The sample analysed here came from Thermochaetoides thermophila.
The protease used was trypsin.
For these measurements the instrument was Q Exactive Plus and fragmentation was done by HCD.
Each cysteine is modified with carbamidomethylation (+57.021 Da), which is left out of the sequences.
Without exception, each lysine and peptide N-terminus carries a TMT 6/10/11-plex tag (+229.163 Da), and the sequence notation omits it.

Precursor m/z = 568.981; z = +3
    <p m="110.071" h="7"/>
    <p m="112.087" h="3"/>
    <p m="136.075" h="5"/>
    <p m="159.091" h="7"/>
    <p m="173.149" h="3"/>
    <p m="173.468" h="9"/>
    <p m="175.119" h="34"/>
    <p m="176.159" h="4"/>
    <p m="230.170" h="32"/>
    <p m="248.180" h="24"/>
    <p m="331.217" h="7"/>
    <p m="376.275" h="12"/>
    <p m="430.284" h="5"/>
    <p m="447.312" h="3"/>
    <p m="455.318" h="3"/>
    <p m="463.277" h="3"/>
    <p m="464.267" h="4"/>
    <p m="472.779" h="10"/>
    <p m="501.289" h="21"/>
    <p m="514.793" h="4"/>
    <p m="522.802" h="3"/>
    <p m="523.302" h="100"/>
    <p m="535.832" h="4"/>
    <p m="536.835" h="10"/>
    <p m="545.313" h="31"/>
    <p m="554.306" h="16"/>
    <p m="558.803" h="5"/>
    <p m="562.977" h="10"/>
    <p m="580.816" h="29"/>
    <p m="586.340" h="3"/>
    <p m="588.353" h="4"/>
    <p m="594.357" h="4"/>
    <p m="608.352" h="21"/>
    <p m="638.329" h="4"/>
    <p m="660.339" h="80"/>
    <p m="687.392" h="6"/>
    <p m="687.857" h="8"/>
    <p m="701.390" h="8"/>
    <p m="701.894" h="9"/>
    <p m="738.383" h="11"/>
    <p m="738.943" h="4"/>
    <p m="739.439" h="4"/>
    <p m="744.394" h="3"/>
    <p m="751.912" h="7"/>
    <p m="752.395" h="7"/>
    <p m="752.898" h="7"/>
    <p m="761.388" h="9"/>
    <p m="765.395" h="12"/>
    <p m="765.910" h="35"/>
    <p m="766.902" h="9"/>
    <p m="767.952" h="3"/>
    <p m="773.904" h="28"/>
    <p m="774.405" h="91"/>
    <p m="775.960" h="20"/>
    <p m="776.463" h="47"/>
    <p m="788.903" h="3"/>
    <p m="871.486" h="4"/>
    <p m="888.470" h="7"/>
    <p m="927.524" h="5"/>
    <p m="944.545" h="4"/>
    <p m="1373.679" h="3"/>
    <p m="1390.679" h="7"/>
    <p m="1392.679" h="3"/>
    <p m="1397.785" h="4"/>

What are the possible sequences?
{"TVDDTPKWER": 0.99}

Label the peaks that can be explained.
{"112.087": "immonium R-NH3", "159.091": "immonium W", "175.119": "y1", "230.170": "cleaved tag", "331.217": "b1", "430.284": "b2", "455.318": "int PK", "464.267": "y5-NH3(2+)", "472.779": "y5(2+)", "514.793": "y6-NH3(2+)", "523.302": "y6(2+)", "545.313": "b3", "562.977": "p-H2O(3+)", "580.816": "y7(2+)", "608.352": "b7(2+)", "638.329": "y8(2+)", "660.339": "b4", "687.857": "y9(2+)", "701.390": "b8(2+)", "701.894": "b8(2+) M+1", "761.388": "b5", "765.910": "b9(2+)", "927.524": "y5-NH3", "944.545": "y5"}

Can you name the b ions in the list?
b1, b2, b3, b4, b5, b7, b8 and b9.